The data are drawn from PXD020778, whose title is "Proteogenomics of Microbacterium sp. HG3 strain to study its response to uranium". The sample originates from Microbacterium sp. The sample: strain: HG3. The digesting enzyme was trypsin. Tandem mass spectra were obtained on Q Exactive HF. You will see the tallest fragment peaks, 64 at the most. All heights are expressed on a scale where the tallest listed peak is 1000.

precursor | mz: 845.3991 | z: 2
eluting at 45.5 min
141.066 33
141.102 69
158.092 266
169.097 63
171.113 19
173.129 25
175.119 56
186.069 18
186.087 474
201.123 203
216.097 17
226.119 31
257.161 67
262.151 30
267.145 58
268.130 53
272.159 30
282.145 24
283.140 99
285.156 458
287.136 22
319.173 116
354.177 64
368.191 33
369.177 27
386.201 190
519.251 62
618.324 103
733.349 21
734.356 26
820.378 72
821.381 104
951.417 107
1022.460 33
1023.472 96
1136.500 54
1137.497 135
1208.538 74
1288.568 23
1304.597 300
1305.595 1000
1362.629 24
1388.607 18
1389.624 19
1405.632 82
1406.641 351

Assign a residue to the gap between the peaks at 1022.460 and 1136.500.
The step is 114.040; asparagine (N) has residue mass 114.043 and matches it.

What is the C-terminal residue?
Arginine, i.e. R.

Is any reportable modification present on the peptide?
No, nothing to report.

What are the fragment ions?
internal PA-28 at 141.102; a2 at 158.092; internal PA at 169.097; internal AV at 171.113; internal VT-28 at 173.129; y1 at 175.119; b2 at 186.087; internal VT at 201.123; a3 at 257.161; b3-18 at 267.145; b3-17 at 268.130; internal AVT at 272.159; internal PAN at 283.140; b3 at 285.156; y3 at 319.173; internal PANA at 354.177; b4-18 at 368.191; b4-17 at 369.177; b4 at 386.201; y5 at 519.251; y6 at 618.324; y7 at 733.349; y8 at 820.378; y9 at 951.417; y10 at 1022.460; y11 at 1136.500; y13 at 1304.597; y14-17 at 1388.607; y14 at 1405.632

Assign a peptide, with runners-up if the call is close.
NAVTPANAMSDVAESGR
Reliability: 0.99
Other candidates: none close

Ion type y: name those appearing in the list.
y1, y3, y5, y6, y7, y8, y9, y10, y11, y13 and y14.

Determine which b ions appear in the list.
b2, b3 and b4.